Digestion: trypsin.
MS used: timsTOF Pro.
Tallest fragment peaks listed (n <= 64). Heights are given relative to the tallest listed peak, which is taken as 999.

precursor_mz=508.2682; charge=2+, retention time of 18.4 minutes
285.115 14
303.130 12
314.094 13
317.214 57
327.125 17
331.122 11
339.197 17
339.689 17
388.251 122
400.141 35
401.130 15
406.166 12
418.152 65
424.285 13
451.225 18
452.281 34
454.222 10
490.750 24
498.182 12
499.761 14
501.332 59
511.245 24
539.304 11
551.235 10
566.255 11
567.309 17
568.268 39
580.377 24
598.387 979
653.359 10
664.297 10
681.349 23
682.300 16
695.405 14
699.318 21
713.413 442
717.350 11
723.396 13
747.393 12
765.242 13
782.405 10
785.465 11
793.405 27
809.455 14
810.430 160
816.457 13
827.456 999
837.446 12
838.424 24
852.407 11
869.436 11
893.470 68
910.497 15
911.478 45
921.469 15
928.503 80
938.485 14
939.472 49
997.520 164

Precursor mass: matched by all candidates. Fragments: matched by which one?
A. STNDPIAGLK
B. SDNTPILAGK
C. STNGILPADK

A fits best. In terms of matched b and y ions, the counts are 11 for A, 6 for B and 5 for C.

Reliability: 99%
Ions assigned:
285.115	b(3)-H2O
303.130	b(3)
317.214	y(3)
327.125	int. NDP
331.122	int. TND
339.197	int. PIAG
388.251	y(4)
400.141	b(4)-H2O
401.130	b(4)-NH3
418.152	b(4)
452.281	int. PIAGL
498.182	b(5)-NH3
499.761	precursor-NH3^2
501.332	y(5)
598.387	y(6)
682.300	b(7)-NH3
695.405	y(7)-H2O
699.318	b(7)
713.413	y(7)
809.455	y(8)-H2O
810.430	y(8)-NH3
827.456	y(8)
852.407	b(9)-NH3
869.436	b(9)
910.497	y(9)-H2O
911.478	y(9)-NH3
928.503	y(9)